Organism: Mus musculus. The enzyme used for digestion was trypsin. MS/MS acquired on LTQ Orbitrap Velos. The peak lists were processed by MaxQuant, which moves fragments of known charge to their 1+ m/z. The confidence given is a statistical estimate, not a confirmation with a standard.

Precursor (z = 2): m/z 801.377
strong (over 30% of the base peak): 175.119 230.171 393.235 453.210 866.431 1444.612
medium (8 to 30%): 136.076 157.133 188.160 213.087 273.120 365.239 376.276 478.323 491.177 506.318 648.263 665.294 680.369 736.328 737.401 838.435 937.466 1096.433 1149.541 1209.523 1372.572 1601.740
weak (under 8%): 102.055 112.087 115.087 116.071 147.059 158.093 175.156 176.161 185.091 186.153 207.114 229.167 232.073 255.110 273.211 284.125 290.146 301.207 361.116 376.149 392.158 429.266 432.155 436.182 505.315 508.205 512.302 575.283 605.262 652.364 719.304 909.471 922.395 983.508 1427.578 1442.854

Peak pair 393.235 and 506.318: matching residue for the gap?
The interval measures 113.083 and matches leucine or isoleucine (L/I), residue mass 113.084.

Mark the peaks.
y(1)	175.12
y(2)	290.15
y(3)	453.21
y(5)	665.29
y(6)	736.33
y(8)	922.40
y(9)	1096.43
y(10)	1209.52
y(10)++	605.26
b(1)	393.24
b(2)	506.32
b(3)	680.37
b(5)	866.43
b(6)	937.47
b(8)	1149.54
y(1)-NH3	158.09
y(2)-NH3	273.12
y(3)-NH3	436.18
y(5)-NH3	648.26
y(6)-NH3	719.30
a(1)	365.24
a(2)	478.32
a(3)	652.36
a(5)	838.44
a(6)	909.47
int. PD-CO	185.09
int. PD	213.09
int. C(pam)G	232.07
int. APD	284.13
int. C(pam)GE	361.12
int. PDY	376.15
int. C(pam)GEA	432.16
int. PDYD	491.18
Imm-E	102.06
Imm-R-NH3	112.09
Imm-Y	136.08
whole tag	230.17

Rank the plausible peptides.
(tmt)-YIC(pam)GEAPDYDR
Est. probability: 0.99
Other possibilities: -